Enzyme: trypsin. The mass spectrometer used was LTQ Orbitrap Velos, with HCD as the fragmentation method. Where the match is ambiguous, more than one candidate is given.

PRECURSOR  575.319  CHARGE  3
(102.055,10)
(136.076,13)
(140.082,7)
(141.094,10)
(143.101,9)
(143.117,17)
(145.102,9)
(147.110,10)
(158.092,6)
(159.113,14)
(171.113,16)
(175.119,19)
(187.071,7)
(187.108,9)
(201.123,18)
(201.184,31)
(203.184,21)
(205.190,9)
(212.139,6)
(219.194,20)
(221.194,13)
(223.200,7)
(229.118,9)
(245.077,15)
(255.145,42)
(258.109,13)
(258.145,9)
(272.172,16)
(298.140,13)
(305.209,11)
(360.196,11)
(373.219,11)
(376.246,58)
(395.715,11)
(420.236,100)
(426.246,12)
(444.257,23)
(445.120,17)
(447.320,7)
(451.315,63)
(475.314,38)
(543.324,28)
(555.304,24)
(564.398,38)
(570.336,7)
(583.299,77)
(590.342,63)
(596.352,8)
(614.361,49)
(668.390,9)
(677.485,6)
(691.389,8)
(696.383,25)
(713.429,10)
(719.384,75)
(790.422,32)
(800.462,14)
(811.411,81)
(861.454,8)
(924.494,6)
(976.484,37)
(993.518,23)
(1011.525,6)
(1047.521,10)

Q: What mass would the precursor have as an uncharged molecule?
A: Mass (neutral) 1722.935 Da, computed as (m/z − 1.00728) × 3.

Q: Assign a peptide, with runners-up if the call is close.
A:
1. (itraq8)-DYIDISVAVATPR (near certain, 99%)

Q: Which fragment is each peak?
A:
ion	m/z
Y immonium	136.076
int(VA-CO)	143.117
y1-NH3	158.092
int(SV-CO)	159.113
int(VA)	171.113
y1	175.119
int(SV)	187.108
int(IS)	201.123
int(ID)	229.118
y2-NH3	255.145
int(SVA)	258.145
y2	272.172
tag ion	305.209
y3	373.219
b1	420.236
y4-H2O	426.246
y4	444.257
y5	543.324
a2	555.304
b2	583.299
y6-H2O	596.352
y6	614.361
a3	668.390
b3	696.383
y7	713.429
y8	800.462
b4	811.411
b5	924.494
b6-H2O	993.518
b6	1011.525

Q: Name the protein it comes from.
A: Dihydrolipoyllysine-residue succinyltransferase component of 2-oxoglutarate dehydrogenase complex, mitochondrial (Dlst, Q01205, Rattus norvegicus), residues 314 to 326.

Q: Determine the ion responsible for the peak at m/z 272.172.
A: m/z 272.172: y2, the last 2 residues (PR), charge 1+.

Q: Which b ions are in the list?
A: b1, b2, b3, b4, b5 and b6.